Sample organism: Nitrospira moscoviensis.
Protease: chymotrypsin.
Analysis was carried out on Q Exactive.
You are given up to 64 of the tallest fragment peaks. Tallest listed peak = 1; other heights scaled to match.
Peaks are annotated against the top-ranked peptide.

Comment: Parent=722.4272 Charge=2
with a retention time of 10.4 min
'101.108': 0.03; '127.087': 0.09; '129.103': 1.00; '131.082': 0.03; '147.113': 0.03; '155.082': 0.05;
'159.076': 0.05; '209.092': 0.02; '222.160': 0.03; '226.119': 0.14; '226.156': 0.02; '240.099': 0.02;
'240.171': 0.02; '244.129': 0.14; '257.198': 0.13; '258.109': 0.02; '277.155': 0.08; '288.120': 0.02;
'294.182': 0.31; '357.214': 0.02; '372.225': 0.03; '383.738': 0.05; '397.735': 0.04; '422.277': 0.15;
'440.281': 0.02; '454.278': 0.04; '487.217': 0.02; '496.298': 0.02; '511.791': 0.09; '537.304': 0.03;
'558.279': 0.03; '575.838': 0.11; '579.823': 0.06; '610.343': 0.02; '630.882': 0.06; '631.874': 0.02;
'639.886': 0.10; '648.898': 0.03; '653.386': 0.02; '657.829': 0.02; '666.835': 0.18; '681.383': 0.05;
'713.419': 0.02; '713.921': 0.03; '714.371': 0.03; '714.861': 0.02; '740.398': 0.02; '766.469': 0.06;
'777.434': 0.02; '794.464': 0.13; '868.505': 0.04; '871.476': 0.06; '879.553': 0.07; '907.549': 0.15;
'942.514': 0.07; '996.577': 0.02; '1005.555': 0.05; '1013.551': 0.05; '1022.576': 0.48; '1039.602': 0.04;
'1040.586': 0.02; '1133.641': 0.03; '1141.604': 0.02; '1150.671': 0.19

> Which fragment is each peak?
294.182 y(2) | 422.277 y(3) | 537.304 y(4) | 155.082 b(2) | 496.298 b(5) | 610.343 b(6) | 681.383 b(7) | 794.464 b(8) | 397.735 b(8)(2+) | 907.549 b(9) | 454.278 b(9)(2+) | 1022.576 b(10) | 511.791 b(10)(2+) | 1150.671 b(11) | 575.838 b(11)(2+) | 639.886 b(12)(2+) | 277.155 y(2)-NH3 | 777.434 b(8)-NH3 | 1005.555 b(10)-NH3 | 1133.641 b(11)-NH3 | 630.882 b(12)-H2O(2+) | 127.087 a(2) | 653.386 a(7) | 766.469 a(8) | 879.553 a(9) | 713.419 precursor-H2O(2+) | 226.156 internal PK | 244.129 internal DK | 257.198 internal KK | 357.214 internal LDK | 372.225 internal DKK | 101.108 immonium K | 713.921 precursor-H2O(2+)+i

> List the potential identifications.
GPKGRNAILDKKF
Probability correct: 99%

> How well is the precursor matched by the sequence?
Computed m/z 722.4252, giving +2.8 ppm error.

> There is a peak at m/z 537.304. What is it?
The peak at m/z 537.304 is y(4): the last 4 residues (DKKF), charge 1+.